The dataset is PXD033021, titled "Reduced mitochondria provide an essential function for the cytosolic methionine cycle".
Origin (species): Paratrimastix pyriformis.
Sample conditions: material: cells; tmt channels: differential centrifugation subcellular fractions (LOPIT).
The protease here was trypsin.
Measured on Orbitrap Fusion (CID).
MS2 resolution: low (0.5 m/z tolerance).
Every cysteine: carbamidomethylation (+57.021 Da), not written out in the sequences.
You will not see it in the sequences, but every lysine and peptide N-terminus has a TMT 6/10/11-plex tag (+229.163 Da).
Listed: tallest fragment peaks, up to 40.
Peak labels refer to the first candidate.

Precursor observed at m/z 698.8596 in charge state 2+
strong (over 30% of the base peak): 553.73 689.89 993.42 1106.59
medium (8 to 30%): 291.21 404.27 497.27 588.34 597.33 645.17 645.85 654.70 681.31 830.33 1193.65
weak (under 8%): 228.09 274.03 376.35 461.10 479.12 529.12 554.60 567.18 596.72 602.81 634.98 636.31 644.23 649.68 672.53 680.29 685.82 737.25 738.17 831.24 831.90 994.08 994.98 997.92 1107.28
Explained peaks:
y3 +SNA: 291.21
y4 +L: 404.27
y5 +Y: 567.18
b2 +LW: 529.12
b3 +D: 644.23
b4 +W: 830.33
b5 +Y: 993.42
b6 +L: 1106.59
b7 +S: 1193.65
y3-NH3: 274.03
precursor-H2O++: 689.89
b4 isotope: 831.24
Proposed sequence: LWDWYLSNA (99%)
Mods: only the fixed ones
Formula: C65[13C]4H94N13[15N]O17
Matched intensity: 46%
Cleavages seen: 6 of 8
Protein: Narbonolide/10-deoxymethynolide synthase PikA1 (PAPYR_8948, A0ABQ8U9J5)
Specificity: one end was not made by the enzyme